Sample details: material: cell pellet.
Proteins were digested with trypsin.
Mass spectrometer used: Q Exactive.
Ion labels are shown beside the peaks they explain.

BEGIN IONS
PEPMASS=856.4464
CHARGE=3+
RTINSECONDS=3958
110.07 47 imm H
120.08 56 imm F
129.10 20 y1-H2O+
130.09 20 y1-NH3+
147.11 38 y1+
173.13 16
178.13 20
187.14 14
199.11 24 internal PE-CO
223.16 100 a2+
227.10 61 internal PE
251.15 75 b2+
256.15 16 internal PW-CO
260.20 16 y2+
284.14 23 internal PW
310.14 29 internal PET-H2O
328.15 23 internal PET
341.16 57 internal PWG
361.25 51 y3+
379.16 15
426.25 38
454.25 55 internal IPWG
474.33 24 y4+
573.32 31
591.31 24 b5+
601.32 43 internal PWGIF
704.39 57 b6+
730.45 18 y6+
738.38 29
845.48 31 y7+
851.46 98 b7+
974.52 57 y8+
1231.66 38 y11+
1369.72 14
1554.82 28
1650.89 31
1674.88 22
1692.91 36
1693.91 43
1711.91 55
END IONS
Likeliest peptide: HIPWGIFPETSAGSIEDQQITLK
Certainty: 0.99
Chemical formula: C117H179N29O36; Calculated monoisotopic mass: 2566.3068 Da; Explained intensity: 74%; Neutral mass: 2566.317 Da; Residues the ladder does not order: H1-I2, P3-G5, P8-A12, G13-I15